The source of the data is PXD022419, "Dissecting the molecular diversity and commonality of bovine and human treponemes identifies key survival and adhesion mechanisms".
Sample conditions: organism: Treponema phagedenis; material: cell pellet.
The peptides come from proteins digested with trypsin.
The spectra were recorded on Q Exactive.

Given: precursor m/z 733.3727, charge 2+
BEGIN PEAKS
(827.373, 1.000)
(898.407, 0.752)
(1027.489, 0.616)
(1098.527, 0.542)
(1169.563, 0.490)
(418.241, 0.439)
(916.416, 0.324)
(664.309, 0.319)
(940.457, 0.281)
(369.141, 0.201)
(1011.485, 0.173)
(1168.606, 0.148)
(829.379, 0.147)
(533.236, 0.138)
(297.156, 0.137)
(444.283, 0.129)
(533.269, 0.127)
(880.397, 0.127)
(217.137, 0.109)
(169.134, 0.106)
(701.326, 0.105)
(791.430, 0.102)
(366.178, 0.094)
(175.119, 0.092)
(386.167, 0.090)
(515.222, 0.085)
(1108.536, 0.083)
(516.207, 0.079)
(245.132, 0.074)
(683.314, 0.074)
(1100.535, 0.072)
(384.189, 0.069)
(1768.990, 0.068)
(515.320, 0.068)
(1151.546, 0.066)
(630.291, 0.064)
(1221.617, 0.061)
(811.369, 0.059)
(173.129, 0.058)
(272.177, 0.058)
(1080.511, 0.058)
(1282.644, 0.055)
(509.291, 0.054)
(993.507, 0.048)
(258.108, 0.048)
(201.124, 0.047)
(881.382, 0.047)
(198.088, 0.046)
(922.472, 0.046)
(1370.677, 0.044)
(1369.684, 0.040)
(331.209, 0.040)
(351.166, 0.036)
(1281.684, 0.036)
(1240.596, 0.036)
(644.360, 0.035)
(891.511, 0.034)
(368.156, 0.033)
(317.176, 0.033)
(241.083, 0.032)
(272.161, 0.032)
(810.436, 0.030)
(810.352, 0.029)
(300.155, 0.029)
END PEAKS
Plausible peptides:
  LMLDAMFEAPSIK [good, 90%]
Formula: C66H108N14O19S2
Calculated monoisotopic mass: 1464.7357 Da
Mass error: -3.3 ppm
Matched intensity: 9%
Cleavages seen: 8 of 12
From protein: ATP-dependent Clp protease ATP-binding subunit ClpX (clpX, A0A0B7GR45)
Residues: 374-386
Neutral mass: 1464.731 Da
Fragment ions:
m/z 217.137: a2
m/z 245.132: b2
m/z 444.283: y4
m/z 515.320: y5
m/z 644.360: y6
m/z 791.430: y7
m/z 922.472: y8
m/z 993.507: y9
m/z 1108.536: y10
m/z 1221.617: y11
Likely also present: QEQFPAQSLAASLYMDSGVR (3+), giving y1 175.119, b2 258.108, y3 331.209, b3 386.167, y4 418.241, b4 533.236, y5 533.269, b5 630.291, y6 664.309, b6 701.326, y7 827.373, b7 829.379, b8 916.416, y8 940.457, y9 1027.489, y10 1098.527, b10 1100.535, y11 1169.563, y12 1282.644, y13 1369.684